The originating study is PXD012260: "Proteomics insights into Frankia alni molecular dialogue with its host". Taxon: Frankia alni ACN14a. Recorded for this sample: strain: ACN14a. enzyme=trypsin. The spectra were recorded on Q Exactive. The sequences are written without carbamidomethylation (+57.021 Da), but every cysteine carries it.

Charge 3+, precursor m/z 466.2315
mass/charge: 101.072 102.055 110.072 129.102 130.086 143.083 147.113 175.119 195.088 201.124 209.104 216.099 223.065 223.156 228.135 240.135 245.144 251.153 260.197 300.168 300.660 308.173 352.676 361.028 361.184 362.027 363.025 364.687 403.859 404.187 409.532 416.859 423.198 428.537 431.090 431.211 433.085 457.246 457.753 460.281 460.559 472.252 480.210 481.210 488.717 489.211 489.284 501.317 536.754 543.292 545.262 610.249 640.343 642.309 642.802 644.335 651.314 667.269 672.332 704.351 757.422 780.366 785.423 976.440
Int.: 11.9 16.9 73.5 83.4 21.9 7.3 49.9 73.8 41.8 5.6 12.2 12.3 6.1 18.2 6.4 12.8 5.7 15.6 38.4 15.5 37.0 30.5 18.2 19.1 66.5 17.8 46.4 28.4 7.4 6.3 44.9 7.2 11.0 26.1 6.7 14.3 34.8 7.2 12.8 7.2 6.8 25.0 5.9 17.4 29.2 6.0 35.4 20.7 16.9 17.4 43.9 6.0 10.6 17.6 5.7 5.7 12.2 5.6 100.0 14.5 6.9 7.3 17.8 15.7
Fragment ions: {"175.119": "y1", "361.184": "y3", "489.284": "y4", "245.144": "y4++", "431.211": "y7++", "976.440": "y8", "488.717": "y8++", "545.262": "y9++", "409.532": "y10+++", "642.309": "y11++", "428.537": "y11+++", "308.173": "b3", "651.314": "b6", "780.366": "b7", "472.252": "y4-NH3", "300.168": "y5-H2O++", "300.660": "y5-NH3++", "364.687": "y6-H2O++", "480.210": "y8-NH3++", "536.754": "y9-NH3++", "460.559": "parent-NH3+++", "457.246": "internal-EQKA", "481.210": "internal-HLDD", "101.072": "imm(Q)", "102.055": "imm(E)", "110.072": "imm(H)"}
Top hit: LGHLDDEQKADR
Confidence: high, 99%
Modified residues: none; Molecular formula: C57H93N19O22; Theoretical neutral mass: 1395.6743 Da; Precursor error: -1.1 ppm; Bond coverage: 10 of 11; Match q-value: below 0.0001; Protein: Helicase (FRAAL6330, Q0RC74); Location: 1226-1237; Organism: Frankia alni; Observed mass: 1395.673 Da; Residues the ladder does not order: A10-D11
Likely also present: RVTDAEIK, 2+, precursor 466.26. Ions: y1 147.113, y2 260.197, y4 460.281, b5 543.292, b6 672.332, b7 785.423